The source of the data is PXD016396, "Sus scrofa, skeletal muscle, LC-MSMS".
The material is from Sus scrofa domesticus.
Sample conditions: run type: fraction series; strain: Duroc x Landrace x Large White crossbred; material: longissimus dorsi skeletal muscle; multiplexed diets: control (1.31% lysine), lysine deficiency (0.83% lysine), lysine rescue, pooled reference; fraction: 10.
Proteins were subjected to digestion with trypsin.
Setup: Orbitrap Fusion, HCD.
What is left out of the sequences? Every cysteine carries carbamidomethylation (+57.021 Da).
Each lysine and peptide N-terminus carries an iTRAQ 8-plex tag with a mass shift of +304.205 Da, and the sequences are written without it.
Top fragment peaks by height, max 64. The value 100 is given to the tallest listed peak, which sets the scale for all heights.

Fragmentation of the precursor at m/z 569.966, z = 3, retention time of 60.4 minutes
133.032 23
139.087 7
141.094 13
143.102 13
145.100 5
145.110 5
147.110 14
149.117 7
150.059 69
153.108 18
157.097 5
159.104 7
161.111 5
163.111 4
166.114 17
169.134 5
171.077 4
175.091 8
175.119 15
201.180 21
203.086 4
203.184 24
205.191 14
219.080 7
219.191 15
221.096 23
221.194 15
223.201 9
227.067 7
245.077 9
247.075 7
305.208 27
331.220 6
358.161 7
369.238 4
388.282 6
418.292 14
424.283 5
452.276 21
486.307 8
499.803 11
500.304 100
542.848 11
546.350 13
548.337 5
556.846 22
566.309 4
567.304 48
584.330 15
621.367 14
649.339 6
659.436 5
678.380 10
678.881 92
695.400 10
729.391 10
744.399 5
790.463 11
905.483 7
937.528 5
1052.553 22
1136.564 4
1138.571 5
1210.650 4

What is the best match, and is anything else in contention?
* FDKIEDMAM: 99%

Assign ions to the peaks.
- 150.059: y1
- 203.086: y2-H2O
- 219.080: DM-CO internal
- 221.096: y2
- 227.067: ED-H2O internal
- 245.077: ED internal
- 247.075: DM internal
- 358.161: IED internal
- 424.283: a1
- 452.276: b1
- 500.304: b3^2+
- 548.337: b4-NH3^2+
- 556.846: b4^2+
- 567.304: b2
- 621.367: b5^2+
- 678.881: b6^2+
- 744.399: b7^2+

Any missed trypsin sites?
Missed after K3; count 1.

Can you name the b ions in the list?
b1, b2, b3, b4, b5, b6 and b7.

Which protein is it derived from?
Myosin-2 (MYH2, Q9TV63), residues 85 to 93 (not unique: other genes encoding it, 39).

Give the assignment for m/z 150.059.
At m/z 150.059: y1, corresponding to the last residue (M), charge 1+.